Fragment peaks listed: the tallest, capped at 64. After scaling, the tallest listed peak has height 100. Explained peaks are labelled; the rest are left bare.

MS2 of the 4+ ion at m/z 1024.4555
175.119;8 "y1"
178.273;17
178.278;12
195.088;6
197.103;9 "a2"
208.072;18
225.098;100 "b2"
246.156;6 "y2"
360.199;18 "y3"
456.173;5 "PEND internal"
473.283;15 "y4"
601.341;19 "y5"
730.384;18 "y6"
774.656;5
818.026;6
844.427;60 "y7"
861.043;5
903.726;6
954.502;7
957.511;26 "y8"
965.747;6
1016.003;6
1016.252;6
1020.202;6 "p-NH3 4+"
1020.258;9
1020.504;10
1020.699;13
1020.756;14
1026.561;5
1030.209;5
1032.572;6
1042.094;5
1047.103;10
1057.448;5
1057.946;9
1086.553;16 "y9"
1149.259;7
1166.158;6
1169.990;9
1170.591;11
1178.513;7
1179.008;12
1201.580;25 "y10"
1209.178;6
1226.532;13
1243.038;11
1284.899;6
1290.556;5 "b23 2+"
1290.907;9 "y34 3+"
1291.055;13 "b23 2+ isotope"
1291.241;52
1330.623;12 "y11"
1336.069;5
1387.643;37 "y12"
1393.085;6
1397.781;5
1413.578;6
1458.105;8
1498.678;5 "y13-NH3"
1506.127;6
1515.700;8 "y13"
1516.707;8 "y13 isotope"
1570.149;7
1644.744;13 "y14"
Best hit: SHPENDEDREGEELKNNGESAIEQGEDEINEQLNAR, probability 90%
Mods: none | Explained intensity: 54% | Backbone bonds with an ion: 15 of 35 | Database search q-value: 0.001 | Protein match: DNA replication licensing factor MCM2 (MCM2, P29469) | Protein positions: 706-741 | Organism: Saccharomyces cerevisiae | Neutral mass: 4093.793 Da

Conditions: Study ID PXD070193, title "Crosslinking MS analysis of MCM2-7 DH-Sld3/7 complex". The sample material stems from Saccharomyces cerevisiae. Cleavage enzyme: trypsin. Measured on Orbitrap Fusion Lumos.